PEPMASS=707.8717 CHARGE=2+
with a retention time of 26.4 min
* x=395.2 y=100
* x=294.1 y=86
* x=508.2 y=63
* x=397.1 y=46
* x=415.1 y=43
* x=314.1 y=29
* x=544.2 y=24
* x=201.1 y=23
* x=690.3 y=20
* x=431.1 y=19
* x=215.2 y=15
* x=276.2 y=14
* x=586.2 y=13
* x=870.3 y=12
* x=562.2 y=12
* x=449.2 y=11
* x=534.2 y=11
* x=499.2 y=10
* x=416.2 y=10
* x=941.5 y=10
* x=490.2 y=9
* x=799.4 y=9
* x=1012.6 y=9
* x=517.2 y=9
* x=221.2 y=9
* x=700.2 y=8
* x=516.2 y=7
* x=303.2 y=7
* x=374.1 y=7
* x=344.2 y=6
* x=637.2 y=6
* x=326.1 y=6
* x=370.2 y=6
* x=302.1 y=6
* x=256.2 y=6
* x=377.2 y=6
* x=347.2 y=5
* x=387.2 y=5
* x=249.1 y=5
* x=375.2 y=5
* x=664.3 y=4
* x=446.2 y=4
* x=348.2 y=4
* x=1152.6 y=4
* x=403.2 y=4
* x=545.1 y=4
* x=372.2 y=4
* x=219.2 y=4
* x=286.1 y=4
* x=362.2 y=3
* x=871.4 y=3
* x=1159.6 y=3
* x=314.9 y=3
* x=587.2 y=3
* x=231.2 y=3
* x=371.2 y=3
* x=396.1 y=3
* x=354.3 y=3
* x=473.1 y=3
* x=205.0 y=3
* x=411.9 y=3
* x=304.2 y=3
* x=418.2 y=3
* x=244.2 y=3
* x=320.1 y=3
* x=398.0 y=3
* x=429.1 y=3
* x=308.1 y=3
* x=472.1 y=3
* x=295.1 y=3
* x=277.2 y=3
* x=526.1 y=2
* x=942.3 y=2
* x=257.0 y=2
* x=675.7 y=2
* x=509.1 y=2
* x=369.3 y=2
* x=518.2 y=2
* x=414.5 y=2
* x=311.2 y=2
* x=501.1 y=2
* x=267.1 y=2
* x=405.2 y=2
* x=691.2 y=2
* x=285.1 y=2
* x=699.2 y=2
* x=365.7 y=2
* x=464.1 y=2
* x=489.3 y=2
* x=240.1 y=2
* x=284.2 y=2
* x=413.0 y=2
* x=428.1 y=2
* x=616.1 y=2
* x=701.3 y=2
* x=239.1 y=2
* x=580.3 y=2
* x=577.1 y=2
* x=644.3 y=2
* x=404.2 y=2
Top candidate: VVGM(ox)AAAVNPDAGVK
Reliability: 75%
Measured neutral mass: 1413.729 Da
Peak annotations: b3 (256.2), y3-NH3 (286.1), y3 (303.2), y4 (374.1), b4 (403.2), a5 (446.2), y5-NH3 (472.1), y5 (489.3), a6 (517.2), y6 (586.2), y6 13C (587.2), y7 (700.2), y7 13C (701.3), y8 (799.4), y9 (870.3), y9 13C (871.4), y10 (941.5), y10 13C (942.3), y11 (1012.6), b13-NH3 (1152.6), y12 (1159.6)

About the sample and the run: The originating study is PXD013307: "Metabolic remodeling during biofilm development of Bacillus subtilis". Sample source (organism): Bacillus subtilis subsp. subtilis NCIB 3610 = ATCC 6051 = DSM 10. Experimental condition: strain: NCIB 3610; material: pellicle biofilm cells; time: 28 h. Digestion of the proteins employed trypsin. The technique used to fragment the peptides was HCD. Fragment m/z values are accurate only to about 0.5.